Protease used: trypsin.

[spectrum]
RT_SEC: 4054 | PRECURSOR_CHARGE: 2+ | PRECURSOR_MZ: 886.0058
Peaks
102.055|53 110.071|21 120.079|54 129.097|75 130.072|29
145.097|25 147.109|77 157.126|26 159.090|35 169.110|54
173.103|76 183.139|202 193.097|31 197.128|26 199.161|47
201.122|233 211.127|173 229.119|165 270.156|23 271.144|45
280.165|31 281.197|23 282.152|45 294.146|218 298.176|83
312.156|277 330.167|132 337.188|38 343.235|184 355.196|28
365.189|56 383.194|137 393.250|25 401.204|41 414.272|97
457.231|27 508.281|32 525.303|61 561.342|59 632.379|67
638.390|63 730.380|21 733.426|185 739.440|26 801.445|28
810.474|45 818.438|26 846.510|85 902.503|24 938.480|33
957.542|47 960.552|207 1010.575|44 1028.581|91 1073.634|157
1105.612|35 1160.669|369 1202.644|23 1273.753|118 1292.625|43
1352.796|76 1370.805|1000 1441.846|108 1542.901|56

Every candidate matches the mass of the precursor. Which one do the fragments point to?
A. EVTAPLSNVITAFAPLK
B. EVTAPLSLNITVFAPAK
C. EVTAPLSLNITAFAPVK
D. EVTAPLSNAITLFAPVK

Best fit: C
Matched b and y ions stand at 9 for A, 13 for B, 16 for C and 12 for D.

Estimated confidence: very high
Interpreted peaks: 102.055 [a1] | 120.079 [F immonium] | 197.128 [PV internal] | 201.122 [a2] | 229.119 [b2] | 280.165 [PLS-H2O internal] | 298.176 [PLS internal] | 312.156 [b3-H2O] | 330.167 [b3] | 343.235 [y3] | 383.194 [b4-H2O] | 401.204 [b4] | 414.272 [y4] | 525.303 [PLSLN internal] | 561.342 [y5] | 632.379 [y6] | 638.390 [PLSLNI internal] | 733.426 [y7] | 846.510 [y8] | 960.552 [y9] | 1073.634 [y10] | 1160.669 [y11] | 1273.753 [y12] | 1352.796 [y13-H2O] | 1370.805 [y13] | 1441.846 [y14] | 1542.901 [y15]